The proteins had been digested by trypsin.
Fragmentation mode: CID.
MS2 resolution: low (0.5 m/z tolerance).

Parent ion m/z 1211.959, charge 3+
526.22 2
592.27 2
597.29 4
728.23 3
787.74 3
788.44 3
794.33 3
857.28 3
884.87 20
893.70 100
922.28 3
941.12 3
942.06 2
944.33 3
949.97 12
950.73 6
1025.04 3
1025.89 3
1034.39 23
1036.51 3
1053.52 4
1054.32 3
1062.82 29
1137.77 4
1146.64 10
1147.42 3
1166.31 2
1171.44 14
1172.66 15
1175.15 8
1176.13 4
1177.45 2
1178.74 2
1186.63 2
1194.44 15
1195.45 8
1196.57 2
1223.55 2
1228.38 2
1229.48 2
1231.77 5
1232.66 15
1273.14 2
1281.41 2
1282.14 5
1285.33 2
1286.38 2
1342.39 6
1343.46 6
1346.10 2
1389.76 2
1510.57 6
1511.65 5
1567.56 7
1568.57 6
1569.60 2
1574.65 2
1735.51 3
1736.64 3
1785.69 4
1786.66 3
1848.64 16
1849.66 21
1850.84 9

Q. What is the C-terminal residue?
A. Lysine (K).

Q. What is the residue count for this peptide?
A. 36 residues in total.

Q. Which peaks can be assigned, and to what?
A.
794.33,y_5
922.28,y_7 +GA
1194.44,y_10 +GTN
1574.65,y_14
787.74,y_14^2
1785.69,y_16 +PN
893.70,y_16^2
949.97,y_17^2 +L
1034.39,y_19^2 +PA
1062.82,y_20^2 +G
1146.64,y_22^2 +PA
1175.15,y_23^2 +G
1281.41,y_26^2 +VGG
526.22,b_5
597.29,b_6 +A
728.23,b_7 +M
857.28,b_8 +E
944.33,b_9 +S
1171.44,b_11 +QV
1228.38,b_12 +G
1285.33,b_13 +G
1342.39,b_14 +G
1510.57,b_16 +PA
1567.56,b_17 +G
1848.64,b_20 +PAL
1025.04,y_19-18^2
1053.52,y_20-18^2
1195.45,y_10 iso1
1343.46,b_14 iso1
1511.65,b_16 iso1
1568.57,b_17 iso1
1786.66,y_16 iso1
1849.66,b_20 iso1

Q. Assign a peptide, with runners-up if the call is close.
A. (ac)-VTILGAMESQVGGGPAGPALPNGPLLGTNGATDDSK(tmt), 0.99

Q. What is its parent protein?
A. ELAV-like protein (Elavl3, A0A1L1SS95), residues 2 to 37.